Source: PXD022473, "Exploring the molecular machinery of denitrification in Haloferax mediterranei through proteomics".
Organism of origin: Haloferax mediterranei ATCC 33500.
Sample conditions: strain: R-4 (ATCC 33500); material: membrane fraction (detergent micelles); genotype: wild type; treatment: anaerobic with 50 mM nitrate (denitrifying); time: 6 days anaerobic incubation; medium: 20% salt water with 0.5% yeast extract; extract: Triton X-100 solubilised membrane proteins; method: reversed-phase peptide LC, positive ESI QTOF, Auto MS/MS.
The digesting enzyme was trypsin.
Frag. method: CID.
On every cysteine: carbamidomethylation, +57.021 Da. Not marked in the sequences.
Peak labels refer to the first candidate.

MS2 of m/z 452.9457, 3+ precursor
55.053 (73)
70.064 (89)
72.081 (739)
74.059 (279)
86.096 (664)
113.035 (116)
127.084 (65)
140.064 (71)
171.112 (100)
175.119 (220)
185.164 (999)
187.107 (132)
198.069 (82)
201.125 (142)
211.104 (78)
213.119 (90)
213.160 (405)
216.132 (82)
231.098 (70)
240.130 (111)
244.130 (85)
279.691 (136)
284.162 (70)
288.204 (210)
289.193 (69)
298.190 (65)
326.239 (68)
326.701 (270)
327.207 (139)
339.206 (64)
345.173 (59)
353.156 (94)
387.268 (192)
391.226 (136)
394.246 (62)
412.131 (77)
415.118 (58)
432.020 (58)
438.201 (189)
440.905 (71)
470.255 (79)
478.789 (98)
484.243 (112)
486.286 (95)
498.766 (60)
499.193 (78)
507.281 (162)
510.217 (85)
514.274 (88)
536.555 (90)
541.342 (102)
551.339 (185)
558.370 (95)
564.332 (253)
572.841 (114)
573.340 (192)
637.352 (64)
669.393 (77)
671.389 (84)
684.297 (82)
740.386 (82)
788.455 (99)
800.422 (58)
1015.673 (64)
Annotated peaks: {"175.119": "y1+", "288.204": "y2+", "387.268": "y3+", "558.370": "y4+", "279.691": "y4++", "788.455": "y6+", "572.841": "y10++", "213.160": "b2+", "326.239": "b3+", "541.342": "y4-NH3+", "669.393": "y5-H2O+", "478.789": "y8-H2O++", "507.281": "y9-H2O++", "564.332": "y10-NH3++", "185.164": "a2+", "171.112": "int(LG)", "187.107": "int(SV)", "201.125": "int(VT)", "231.098": "int(TE)", "244.130": "int(GSV)", "72.081": "imm(V)", "74.059": "imm(T)", "86.096": "imm(L/I)"}
Sequences that fit:
#1 VILGSVTEK[Carbamyl]VLR	90%
Chemical formula: C60H109N17O18; Calculated monoisotopic mass: 1355.8137 Da; Explained intensity: 59%; Cleavages seen: 7 of 11; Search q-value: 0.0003; Source protein: Universal stress protein (usp22, I3R9Q8); Protein's organism: Haloferax mediterranei; Order taken from the database: V1-I2, G4-V6, T7-E8